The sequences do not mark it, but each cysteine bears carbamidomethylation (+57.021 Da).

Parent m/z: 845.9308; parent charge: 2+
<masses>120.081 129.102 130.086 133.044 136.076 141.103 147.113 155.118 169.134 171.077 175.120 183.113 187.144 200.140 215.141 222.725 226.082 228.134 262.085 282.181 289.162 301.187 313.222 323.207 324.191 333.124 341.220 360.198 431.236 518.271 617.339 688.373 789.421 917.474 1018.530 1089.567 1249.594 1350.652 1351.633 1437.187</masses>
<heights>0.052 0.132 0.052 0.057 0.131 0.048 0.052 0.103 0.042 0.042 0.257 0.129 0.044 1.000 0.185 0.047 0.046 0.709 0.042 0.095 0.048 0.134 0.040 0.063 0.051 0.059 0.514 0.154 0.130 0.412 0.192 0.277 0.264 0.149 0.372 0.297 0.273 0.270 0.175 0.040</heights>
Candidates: {"NLLTCATQTAVSAANR": "confident"}
Mods: only the fixed ones | Chemical formula: C68H119N23O25S | Error: +0.1 ppm | Matched intensity: 82% | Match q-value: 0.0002 | Taxon: Sordaria macrospora | Residues the ladder does not order: N1-L2
Ions assigned: imm(C(cam)) (133.044) | y1 (175.120) | int LT-CO (187.144) | a2 (200.140) | int LT (215.141) | b2 (228.134) | int TC (262.085) | y2 (289.162) | a3 (313.222) | b3-H2O (323.207) | b3-NH3 (324.191) | int TCA (333.124) | b3 (341.220) | y3 (360.198) | y4 (431.236) | y5 (518.271) | y6 (617.339) | y7 (688.373) | y8 (789.421) | y9 (917.474) | y10 (1018.530) | y11 (1089.567) | y12 (1249.594) | y13 (1350.652)

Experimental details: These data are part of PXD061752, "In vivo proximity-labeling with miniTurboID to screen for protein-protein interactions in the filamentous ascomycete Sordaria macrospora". Organism: Sordaria macrospora. Sample conditions: material: mycelium, biotin affinity-enriched proteins; medium: Biomalt maize medium. Proteolysis: trypsin. The instrument used was Q Exactive HF. Multiply charged fragments may be listed at their singly charged m/z, since the data were charge-deconvoluted.